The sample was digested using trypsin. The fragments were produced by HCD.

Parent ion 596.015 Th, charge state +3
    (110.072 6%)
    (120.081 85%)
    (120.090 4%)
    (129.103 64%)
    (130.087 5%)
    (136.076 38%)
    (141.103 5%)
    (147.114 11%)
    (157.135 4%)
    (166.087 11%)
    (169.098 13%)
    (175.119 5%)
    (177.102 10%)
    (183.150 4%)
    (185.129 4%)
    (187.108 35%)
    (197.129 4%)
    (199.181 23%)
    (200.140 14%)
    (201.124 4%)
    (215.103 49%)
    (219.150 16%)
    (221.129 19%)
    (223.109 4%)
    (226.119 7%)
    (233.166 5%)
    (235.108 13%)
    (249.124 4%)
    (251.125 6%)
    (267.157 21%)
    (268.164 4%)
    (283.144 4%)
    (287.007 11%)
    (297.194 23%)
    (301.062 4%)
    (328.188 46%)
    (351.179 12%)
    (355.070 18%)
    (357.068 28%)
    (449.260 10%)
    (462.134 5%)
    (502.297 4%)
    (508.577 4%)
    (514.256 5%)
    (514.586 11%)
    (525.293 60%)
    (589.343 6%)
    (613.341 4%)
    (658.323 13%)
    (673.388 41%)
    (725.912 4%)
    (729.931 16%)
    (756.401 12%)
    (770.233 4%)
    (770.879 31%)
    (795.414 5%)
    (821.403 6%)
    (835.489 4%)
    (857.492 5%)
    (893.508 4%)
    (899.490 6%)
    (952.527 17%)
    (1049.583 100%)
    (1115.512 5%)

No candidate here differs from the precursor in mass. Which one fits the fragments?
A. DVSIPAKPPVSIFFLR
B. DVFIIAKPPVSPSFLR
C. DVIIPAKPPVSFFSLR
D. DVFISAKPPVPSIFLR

Choice C (DVIIPAKPPVSFFSLR). The b and y ions that match come to 2 for A, 2 for B, 10 for C and 2 for D.

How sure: very strong, 99%
Fragment ions: 120.081 -> imm F, 141.103 -> internal-PA-CO, 169.098 -> internal-PA, 175.119 -> y1, 187.108 -> a2, 197.129 -> internal-PV, 200.140 -> internal-AK, 201.124 -> internal-SL, 215.103 -> b2, 235.108 -> internal-SF, 297.194 -> internal-PAK, 328.188 -> b3, 525.293 -> y9(2+), 589.343 -> y10(2+), 673.388 -> y12(2+), 729.931 -> y13(2+), 756.401 -> y6, 952.527 -> y8, 1049.583 -> y9